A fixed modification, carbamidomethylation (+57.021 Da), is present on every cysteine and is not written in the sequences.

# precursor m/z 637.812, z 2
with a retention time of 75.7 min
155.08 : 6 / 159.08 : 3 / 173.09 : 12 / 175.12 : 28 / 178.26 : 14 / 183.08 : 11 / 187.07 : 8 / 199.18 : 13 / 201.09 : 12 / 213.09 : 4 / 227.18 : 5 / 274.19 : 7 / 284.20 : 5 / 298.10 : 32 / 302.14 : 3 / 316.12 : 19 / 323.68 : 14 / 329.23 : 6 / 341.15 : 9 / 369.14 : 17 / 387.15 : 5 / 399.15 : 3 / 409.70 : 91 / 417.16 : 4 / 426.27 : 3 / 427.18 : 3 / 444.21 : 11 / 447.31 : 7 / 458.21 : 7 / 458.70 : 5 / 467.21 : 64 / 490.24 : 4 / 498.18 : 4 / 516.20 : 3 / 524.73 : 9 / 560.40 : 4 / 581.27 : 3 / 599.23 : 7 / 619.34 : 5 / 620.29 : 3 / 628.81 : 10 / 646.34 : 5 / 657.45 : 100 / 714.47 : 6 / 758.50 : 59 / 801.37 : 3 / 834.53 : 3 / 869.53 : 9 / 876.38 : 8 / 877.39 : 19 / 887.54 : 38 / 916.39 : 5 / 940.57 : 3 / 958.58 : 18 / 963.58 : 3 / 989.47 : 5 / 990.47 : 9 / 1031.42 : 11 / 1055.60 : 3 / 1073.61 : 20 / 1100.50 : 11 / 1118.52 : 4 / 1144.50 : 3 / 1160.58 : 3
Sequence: LLDN(deam)GDRWER 99%
PTMs: deamidation on N4 | Elemental formula: C54H83N17O19 | Monoisotopic mass: 1273.6051 Da | Backbone bonds with an ion: 7 of 9 | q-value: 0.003
Assigned peaks:
  175.12 y1
  490.24 y3
  646.34 y4
  409.70 y6++
  467.21 y7++
  524.73 y8++
  581.27 y9++
  227.18 b2
  1100.50 b9
  801.37 y6-NH3
  916.39 y7-NH3
  458.21 y7-H2O++
  458.70 y7-NH3++
  1031.42 y8-NH3
  1144.50 y9-NH3
  199.18 a2
  628.81 precursor-H2O++

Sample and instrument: Biological source: Rhizobium etli CFN 42. Conditions of this sample: strain: CFN42; material: bacteroids from root nodules; setting: symbiosis with Phaseolus vulgaris; time: 18 days post-inoculation. Digestion protease: trypsin. Acquired on LTQ with HCD.